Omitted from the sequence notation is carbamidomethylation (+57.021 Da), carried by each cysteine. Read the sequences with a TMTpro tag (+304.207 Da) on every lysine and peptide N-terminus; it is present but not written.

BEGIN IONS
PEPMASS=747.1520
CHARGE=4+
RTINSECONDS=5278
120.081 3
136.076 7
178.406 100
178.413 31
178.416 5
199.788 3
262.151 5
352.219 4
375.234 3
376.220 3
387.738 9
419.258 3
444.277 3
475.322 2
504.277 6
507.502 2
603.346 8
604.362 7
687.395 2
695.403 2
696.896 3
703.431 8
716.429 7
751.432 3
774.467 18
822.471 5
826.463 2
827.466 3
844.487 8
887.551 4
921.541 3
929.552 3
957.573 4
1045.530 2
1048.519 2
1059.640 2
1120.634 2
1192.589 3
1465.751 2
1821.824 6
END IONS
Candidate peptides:
1. AVEVALATFNAESNGSYLQLVEISR (0.99)
Modified residues: only the fixed ones
Molecular formula: C126[13C]7H214N32[15N]2O43
Monoisotopic mass: 2984.5780 Da
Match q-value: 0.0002
Protein match: Alpha-2-HS-glycoprotein (AHSG, P12763)
Residues: 163-187
Species: Bos taurus
Measured neutral mass: 2984.579 Da
Ion assignments:
  262.151 y2
  375.234 y3
  504.277 y4
  603.346 y5
  716.429 y6
  844.487 y7
  957.573 y8
  1120.634 y9
  1465.751 y13
  475.322 b2
  604.362 b3
  703.431 b4
  774.467 b5
  887.551 b6
  1059.640 b8
  827.466 y7-NH3
  120.081 imm. F
  136.076 imm. Y

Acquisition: The sample was taken from Homo sapiens. Sample conditions: strain: HCT116; material: cell lysate; extract: soluble fraction after 48-58 °C heat gradient; multiplexed treatments: water control, O-acetyl-ADP-ribose, ADP-ribose, nicotinamide, NAD, AMP (1 mM each). Peptides were generated by digestion with trypsin. Precursors were fragmented using HCD; instrument: Orbitrap Fusion Lumos.